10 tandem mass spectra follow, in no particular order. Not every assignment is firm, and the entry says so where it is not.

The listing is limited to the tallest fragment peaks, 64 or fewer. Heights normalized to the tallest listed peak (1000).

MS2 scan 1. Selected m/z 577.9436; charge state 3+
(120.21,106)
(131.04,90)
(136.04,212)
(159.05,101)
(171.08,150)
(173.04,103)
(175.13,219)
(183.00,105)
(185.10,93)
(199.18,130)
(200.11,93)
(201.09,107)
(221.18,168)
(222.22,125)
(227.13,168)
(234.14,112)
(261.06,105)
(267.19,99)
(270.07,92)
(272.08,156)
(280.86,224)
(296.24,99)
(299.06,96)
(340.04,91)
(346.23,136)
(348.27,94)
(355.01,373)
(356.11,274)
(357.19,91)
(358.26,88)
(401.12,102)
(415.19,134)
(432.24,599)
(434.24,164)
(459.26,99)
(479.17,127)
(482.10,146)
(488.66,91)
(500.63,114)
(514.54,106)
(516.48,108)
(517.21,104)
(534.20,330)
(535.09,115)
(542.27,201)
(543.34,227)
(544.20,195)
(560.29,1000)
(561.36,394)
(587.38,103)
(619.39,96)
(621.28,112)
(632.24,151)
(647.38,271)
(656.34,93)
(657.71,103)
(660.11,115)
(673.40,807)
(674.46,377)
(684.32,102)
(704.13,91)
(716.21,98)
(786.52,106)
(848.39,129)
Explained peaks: 175.13 = y1+ +R, 432.24 = y4+ +SGI, 560.29 = y5+ +Q, 673.40 = y6+ +L, 786.52 = y7+ +I, 632.24 = b5+, 415.19 = y4-NH3+, 656.34 = y6-NH3+, 534.20 = b5-H3PO4+, 647.38 = b6-H3PO4+, 848.39 = b8-H3PO4+, 535.09 = b5-H3PO4+ 13C, 561.36 = y5+ 13C, 674.46 = y6+ 13C
Rank 1: FS[+79.9663]MEGISNILQSGIR
Conf.: good
Close rivals: FSMEGIS[+79.9663]NILQSGIR, speculative
The site of the modification is ambiguous.
Mods: phosphorylation on S2
Matched intensity: 42%
Bond coverage: 6 of 14

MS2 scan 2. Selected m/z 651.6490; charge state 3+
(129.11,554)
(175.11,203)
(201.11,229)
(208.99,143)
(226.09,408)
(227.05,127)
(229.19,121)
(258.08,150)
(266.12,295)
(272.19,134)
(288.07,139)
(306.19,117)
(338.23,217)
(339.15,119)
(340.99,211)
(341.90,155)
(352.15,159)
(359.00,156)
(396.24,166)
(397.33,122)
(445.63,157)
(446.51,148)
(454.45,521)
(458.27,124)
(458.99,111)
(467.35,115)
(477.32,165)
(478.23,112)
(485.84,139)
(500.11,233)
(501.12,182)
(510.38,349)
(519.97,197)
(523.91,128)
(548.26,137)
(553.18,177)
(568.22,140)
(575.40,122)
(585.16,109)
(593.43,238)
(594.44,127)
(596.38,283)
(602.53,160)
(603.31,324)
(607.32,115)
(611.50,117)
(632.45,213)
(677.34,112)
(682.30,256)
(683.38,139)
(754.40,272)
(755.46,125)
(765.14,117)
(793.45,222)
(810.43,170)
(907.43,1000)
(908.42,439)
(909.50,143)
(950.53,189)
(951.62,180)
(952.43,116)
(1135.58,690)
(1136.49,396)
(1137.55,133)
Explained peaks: 175.11 = y1+ +R, 338.23 = y2+ +Y, 467.35 = y3+ +E, 568.22 = y4+ +T, 682.30 = y5+ +N, 810.43 = y6+ +Q, 907.43 = y7+ +P, 454.45 = y7++, 519.97 = y8++ +M, 1135.58 = y9+ +P, 632.45 = y10++ +K, 226.09 = b2+ +KP, 458.27 = b8++, 523.91 = b9++ +M, 510.38 = y13-H3PO4+++, 396.24 = b4-H3PO4+, 683.38 = y5+ 13C, 908.42 = y7+ 13C, 1136.49 = y9+ 13C
Rank 1: KPTS[+79.9663]PVKPMPQNTEYR
Conf.: good
Close rivals: KPT[+79.9663]SPVKPMPQNTEYR, speculative
The site of the modification is ambiguous.
Mods: phosphorylation on S4
Matched intensity: 43%
Bond coverage: 11 of 15

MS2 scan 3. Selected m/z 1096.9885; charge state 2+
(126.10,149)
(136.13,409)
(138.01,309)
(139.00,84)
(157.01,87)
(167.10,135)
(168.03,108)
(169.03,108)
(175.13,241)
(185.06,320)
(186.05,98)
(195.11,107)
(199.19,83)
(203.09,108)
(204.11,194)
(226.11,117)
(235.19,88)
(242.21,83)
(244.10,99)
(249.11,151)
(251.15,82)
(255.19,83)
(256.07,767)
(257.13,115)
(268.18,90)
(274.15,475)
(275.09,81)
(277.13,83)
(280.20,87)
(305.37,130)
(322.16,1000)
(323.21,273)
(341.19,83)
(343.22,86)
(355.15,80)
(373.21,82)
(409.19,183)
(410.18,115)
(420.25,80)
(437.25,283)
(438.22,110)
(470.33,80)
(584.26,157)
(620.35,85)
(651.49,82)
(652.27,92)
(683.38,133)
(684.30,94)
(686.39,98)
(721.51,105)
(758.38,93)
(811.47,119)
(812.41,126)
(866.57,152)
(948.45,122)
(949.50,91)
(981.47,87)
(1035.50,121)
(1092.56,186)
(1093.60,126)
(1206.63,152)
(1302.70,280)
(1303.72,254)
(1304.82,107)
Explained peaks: 322.16 = y2+ +FR, 584.26 = y4+ +FD, 683.38 = y5+ +V, 811.47 = y6+ +Q, 948.45 = y7+ +H, 1035.50 = y8+ +S, 1092.56 = y9+ +G, 1302.70 = y11+ +PL, 203.09 = b2+ +DS, 274.15 = b3+ +A, 420.25 = y3-NH3+, 686.39 = y12-H3PO4++, 185.06 = b2-H2O+, 256.07 = b3-H2O+, 409.19 = a4+, 175.13 = y1+ or a2+, 437.25 = y3+ or b4+, 136.13 = imm Y, 949.50 = y7+ 13C, 1093.60 = y9+ 13C, 1303.72 = y11+ 13C
Rank 1: DSAYISSS[+79.9663]PLGSHQVFDFR
Conf.: good
Mods: phosphorylation on S8
Matched intensity: 53%
Bond coverage: 10 of 18

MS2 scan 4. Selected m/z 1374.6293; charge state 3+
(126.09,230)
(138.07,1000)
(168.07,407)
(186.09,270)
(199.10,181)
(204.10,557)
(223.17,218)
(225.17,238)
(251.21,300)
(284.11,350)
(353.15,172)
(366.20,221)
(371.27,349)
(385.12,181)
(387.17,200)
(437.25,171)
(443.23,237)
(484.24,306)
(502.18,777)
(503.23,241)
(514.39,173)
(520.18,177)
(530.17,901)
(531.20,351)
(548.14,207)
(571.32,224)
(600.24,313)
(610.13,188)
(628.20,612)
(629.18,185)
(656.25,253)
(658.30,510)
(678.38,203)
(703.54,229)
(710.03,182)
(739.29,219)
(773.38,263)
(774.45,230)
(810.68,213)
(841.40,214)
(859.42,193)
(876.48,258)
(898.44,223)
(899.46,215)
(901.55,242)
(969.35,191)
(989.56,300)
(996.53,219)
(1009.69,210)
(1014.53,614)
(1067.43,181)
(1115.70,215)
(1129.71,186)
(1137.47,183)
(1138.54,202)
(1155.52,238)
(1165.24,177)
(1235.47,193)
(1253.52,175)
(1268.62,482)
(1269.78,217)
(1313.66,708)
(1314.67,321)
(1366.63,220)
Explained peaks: 284.11 = y2+ +HK, 371.27 = y3+ +S, 186.09 = y3++, 484.24 = y4+ +L, 571.32 = y5+ +S, 658.30 = y6+ +S, 773.38 = y7+ +D, 387.17 = y7++, 901.55 = y8+ +Q, 1014.53 = y9+ +I, 1313.66 = y12+ +PSD, 1138.54 = y21++, 628.20 = b5+, 1067.43 = b10+, 1366.63 = b13+ +SVL, 859.42 = b16++ +HIT, 1009.69 = b19++ +ENG, 353.15 = y3-H2O+, 530.17 = b5-H3PO4+, 610.13 = b5-H2O+, 841.40 = b8-H3PO4+, 898.44 = b9-H3PO4+, 969.35 = b10-H3PO4+, 1137.47 = b11-NH3+, 1235.47 = b12-H2O+, 1268.62 = b13-H3PO4+, 703.54 = b14-H3PO4++, 810.68 = b16-H3PO4++, 996.53 = b9+ or y9-H2O+, 1129.71 = y10+ or y21-H2O++, 1155.52 = b12-H3PO4+ or b32+++, 1253.52 = b12+ or y23++, 531.20 = b5-H3PO4+ 13C, 629.18 = b5+ 13C, 1269.78 = b13-H3PO4+ 13C, 1314.67 = y12+ 13C
Rank 1: [-17.0265]-QS[+79.9663]PDHPTLGASVLHITENGPTEVDYSPSDIQDSSLSHK
Conf.: tentative
Close rivals: [-17.0265]-QSPDHPT[+79.9663]LGASVLHITENGPTEVDYSPSDIQDSSLSHK, tentative; [-17.0265]-QSPDHPTLGAS[+79.9663]VLHITENGPTEVDYSPSDIQDSSLSHK, speculative
The site of the modification is ambiguous.

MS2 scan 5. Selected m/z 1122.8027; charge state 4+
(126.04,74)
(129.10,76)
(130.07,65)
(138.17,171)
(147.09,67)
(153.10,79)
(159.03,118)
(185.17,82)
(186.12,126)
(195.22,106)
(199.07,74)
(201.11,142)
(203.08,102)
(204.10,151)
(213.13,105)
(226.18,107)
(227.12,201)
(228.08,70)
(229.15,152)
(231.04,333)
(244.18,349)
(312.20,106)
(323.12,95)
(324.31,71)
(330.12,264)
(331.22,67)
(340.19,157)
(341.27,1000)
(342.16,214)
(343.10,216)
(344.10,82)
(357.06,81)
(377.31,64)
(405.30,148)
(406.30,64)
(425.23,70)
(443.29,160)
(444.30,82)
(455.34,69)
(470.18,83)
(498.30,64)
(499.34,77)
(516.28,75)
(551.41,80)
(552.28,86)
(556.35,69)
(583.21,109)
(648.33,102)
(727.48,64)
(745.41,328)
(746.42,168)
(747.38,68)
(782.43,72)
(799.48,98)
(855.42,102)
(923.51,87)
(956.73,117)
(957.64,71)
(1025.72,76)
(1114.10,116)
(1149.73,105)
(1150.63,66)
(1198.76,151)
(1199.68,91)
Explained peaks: nothing assigned
Rank 1: none found

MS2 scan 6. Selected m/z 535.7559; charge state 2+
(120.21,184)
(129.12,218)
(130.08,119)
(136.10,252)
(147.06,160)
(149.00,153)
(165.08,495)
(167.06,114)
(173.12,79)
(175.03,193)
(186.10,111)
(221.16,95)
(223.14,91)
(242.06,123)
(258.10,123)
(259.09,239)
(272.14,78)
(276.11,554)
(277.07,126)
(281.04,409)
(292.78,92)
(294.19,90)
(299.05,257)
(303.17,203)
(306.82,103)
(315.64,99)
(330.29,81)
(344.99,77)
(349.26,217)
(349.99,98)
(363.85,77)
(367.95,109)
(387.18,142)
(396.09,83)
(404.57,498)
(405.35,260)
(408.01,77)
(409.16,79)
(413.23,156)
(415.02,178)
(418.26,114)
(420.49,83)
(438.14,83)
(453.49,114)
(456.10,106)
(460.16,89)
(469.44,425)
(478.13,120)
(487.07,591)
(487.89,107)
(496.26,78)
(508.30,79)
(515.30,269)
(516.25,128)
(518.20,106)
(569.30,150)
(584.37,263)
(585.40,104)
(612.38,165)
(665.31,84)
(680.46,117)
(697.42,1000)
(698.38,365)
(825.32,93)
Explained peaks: 147.06 = y1+ +K, 276.11 = b2+ +KF, 413.23 = b3+ +H, 129.12 = y1-H2O+, 281.04 = y6-H3PO4++, 697.42 = y7-H3PO4+, 258.10 = b2-H2O+, 259.09 = b2-NH3+, 396.09 = b3-NH3+, 496.26 = b4-H3PO4+, 487.07 = precursor-H3PO4++, 120.21 = imm F, 698.38 = y7-H3PO4+ 13C
Rank 1: KFHT[+79.9663]VSGSK
Conf.: tentative
Close rivals: KFHTVSGS[+79.9663]K, tentative; KFHTVS[+79.9663]GSK, speculative
The site of the modification is ambiguous.

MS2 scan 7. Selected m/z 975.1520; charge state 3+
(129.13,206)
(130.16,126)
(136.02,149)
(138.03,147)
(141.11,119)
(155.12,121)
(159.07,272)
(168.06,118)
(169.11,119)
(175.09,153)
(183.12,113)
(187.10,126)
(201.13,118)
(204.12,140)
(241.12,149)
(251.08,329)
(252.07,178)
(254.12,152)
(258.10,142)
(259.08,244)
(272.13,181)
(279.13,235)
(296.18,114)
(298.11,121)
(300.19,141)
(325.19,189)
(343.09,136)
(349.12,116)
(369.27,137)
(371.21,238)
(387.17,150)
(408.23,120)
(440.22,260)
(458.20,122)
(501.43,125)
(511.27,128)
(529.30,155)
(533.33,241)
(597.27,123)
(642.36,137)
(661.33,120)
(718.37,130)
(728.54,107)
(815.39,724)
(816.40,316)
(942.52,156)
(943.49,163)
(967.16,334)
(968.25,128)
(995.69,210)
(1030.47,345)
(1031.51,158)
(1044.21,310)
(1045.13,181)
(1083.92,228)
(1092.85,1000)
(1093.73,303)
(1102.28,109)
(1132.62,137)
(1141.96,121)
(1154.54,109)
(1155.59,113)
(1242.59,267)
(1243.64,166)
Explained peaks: nothing assigned
Rank 1: no confident match

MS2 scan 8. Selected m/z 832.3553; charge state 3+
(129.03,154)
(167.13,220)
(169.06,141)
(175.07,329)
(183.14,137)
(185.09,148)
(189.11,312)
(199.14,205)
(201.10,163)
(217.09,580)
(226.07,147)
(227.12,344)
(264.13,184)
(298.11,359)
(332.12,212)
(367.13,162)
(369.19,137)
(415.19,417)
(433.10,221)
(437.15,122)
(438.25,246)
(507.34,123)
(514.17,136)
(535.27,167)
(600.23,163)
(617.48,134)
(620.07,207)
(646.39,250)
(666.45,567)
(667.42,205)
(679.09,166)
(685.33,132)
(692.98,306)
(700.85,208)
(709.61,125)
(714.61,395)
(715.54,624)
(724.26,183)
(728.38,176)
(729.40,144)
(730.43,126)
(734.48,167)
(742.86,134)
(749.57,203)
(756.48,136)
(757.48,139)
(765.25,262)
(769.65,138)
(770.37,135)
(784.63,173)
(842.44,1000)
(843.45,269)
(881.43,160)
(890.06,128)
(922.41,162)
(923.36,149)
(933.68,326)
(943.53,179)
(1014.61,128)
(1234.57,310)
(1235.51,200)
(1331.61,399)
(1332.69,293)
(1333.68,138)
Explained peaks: 175.07 = y1+ +R, 437.15 = y3+ +FD, 600.23 = y4+ +Y, 369.19 = y5++ +H, 922.41 = y7+ +GQ, 1234.57 = y10+ +PSQ, 1331.61 = y11+ +P, 666.45 = y11++, 217.09 = b2+ +SE, 332.12 = b3+ +D, 433.10 = b4+ +T, 749.57 = y13-H3PO4++, 199.14 = b2-H2O+, 514.17 = b5-H2O+, 189.11 = a2+, 415.19 = b4-H2O+ or b8++, 714.61 = y12++ or b14-H2O++, 933.68 = y17-H3PO4++ or y16++, 1235.51 = y10+ 13C, 1332.69 = y11+ 13C
Rank 1: SEDTVPEAAS[+79.9663]PPPSQGQHYFDR
Conf.: good
Mods: phosphorylation on S10
Matched intensity: 38%
Bond coverage: 10 of 21

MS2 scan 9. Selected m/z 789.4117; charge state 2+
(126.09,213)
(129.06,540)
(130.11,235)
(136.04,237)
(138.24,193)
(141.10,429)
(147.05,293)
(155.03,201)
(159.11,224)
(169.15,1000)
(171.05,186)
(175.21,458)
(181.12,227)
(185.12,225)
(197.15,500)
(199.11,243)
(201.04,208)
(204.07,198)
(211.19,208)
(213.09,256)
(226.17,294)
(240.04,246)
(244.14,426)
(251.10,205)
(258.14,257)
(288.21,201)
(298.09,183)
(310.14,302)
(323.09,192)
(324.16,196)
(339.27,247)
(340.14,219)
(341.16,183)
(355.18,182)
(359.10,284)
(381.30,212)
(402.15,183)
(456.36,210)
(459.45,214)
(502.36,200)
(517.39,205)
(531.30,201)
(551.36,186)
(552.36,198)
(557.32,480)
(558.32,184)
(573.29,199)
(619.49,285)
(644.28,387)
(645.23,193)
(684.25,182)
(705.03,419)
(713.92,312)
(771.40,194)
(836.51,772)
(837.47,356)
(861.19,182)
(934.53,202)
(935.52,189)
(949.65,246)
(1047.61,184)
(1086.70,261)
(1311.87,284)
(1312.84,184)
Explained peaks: 175.21 = y1+ +R, 557.32 = y5+, 837.47 = y7+ +LS[+79.9663], 934.53 = y8+ +P, 1047.61 = y9+ +L, 169.15 = b2+ +AP, 531.30 = b5+ +PQH, 644.28 = b6+ +L, 258.14 = y2-H2O+, 836.51 = y8-H3PO4+, 949.65 = y9-H3PO4+, 1086.70 = y10-H3PO4+, 1311.87 = y12-H3PO4+, 705.03 = y13-H3PO4++, 141.10 = a2+, 558.32 = y5+ 13C, 645.23 = b6+ 13C
Rank 1: APPQHLPLS[+79.9663]PALTR
Conf.: good
Mods: phosphorylation on S9
Matched intensity: 36%
Bond coverage: 6 of 13

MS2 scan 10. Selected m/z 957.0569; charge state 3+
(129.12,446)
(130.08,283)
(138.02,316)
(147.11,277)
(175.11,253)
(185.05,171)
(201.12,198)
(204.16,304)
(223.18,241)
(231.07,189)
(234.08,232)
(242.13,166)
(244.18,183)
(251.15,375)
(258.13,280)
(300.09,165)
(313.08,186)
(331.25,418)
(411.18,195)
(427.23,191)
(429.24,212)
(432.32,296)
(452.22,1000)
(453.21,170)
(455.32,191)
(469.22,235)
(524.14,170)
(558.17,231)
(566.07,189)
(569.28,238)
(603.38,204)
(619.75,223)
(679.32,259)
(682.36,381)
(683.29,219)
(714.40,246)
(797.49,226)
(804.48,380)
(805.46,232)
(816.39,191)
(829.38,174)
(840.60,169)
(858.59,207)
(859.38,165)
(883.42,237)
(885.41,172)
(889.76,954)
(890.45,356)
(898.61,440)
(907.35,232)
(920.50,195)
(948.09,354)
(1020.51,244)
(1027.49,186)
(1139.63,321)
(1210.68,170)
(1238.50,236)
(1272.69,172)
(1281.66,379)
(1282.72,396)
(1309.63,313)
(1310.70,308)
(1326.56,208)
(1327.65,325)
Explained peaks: 175.11 = y1+ +R, 432.32 = y4+ +GSL, 569.28 = y5+ +H, 682.36 = y6+ +L, 797.49 = y7+ +D, 898.61 = y8+ +T, 1027.49 = y9+ +E, 1272.69 = y12+ +SGT, 251.15 = b2+ +LH, 679.32 = b6+, 1139.63 = y22-H3PO4++, 1238.50 = b11-H3PO4+, 619.75 = b11-H3PO4++, 1210.68 = b22-H2O++, 1282.72 = b24-H2O++, 223.18 = a2+, 683.29 = y6+ 13C
Rank 1: LHNENAEMDS[+79.9663]DSSSSGTETDLHGSLR
Conf.: tentative
Close rivals: LHNENAEMDSDSSS[+79.9663]SGTETDLHGSLR, speculative; LHNENAEMDSDSS[+79.9663]SSGTETDLHGSLR, speculative; LHNENAEMDSDS[+79.9663]SSSGTETDLHGSLR, speculative
The site of the modification is ambiguous.

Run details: Sample from Mus musculus. The instrument in this experiment was Orbitrap Fusion Lumos. Fragments were measured at unit resolution, so match them within 0.5 m/z.